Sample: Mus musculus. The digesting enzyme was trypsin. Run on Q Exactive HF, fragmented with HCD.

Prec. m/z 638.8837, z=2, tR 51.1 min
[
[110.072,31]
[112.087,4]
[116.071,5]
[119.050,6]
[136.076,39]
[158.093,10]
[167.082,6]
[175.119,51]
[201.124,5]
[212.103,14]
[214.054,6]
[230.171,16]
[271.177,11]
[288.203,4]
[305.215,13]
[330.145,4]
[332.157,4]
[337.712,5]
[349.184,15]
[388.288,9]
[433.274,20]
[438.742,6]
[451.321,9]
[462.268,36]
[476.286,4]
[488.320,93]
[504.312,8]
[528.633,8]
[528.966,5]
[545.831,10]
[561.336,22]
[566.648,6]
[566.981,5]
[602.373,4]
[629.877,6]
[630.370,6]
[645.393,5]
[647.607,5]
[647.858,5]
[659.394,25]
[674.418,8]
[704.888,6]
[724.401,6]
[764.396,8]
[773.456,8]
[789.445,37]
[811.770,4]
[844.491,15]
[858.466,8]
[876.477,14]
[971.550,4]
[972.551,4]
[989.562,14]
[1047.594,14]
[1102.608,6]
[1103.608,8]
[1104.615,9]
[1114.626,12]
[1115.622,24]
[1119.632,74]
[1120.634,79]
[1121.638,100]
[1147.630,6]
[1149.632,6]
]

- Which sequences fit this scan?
  (+304.21)-QAGIDSLLR
P(correct): 0.99
Runners-up: n/a

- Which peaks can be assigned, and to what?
  112.087  imm(R-NH3)
158.093  y1-NH3
175.119  y1
271.177  y2-NH3
288.203  y2
305.215  tag ion
433.274  b1
488.320  y4
504.312  b2
561.336  b3
629.877  parent-H2O++
630.370  parent-NH3++
674.418  b4
773.456  y7
789.445  b5
844.491  y8
858.466  b6-H2O
876.477  b6
971.550  b7-H2O
972.551  b7-H2O M+1
989.562  b7

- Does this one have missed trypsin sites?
  Missed cleavages: none.

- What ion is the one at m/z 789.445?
  The peak at m/z 789.445 is assigned to b5, which represents the first 5 residues (QAGID), charge 1+.